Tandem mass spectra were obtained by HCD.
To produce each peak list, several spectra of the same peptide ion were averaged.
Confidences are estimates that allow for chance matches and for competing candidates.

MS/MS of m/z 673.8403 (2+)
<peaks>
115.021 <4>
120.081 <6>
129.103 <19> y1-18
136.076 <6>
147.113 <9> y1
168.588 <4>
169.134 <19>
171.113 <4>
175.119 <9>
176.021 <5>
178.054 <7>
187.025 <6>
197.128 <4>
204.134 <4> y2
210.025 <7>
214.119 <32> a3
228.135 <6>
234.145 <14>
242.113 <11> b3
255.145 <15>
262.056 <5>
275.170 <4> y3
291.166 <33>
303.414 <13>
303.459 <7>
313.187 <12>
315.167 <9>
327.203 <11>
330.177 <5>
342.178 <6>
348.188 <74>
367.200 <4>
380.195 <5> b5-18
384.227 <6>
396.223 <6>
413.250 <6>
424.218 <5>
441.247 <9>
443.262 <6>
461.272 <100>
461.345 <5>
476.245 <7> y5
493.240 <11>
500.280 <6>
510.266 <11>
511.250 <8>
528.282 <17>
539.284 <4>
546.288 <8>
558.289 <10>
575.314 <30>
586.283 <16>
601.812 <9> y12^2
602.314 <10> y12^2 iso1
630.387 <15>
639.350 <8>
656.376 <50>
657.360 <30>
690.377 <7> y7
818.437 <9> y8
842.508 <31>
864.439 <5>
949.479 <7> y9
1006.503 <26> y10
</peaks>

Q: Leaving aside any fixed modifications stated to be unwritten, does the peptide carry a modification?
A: No, nothing to report.

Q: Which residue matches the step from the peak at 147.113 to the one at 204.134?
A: The observed gap, 57.021, agrees with the residue mass of glycine (G), 57.021.

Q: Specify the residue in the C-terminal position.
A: Lysine [K].

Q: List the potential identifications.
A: SGPVGMQTLSNAGK, 0.99

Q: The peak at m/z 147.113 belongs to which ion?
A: m/z 147.113 represents y1, namely the last residue (K), charge 1+.

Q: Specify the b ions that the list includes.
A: b3.

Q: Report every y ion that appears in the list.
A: y1, y2, y3, y5, y7, y8, y9, y10 and y12.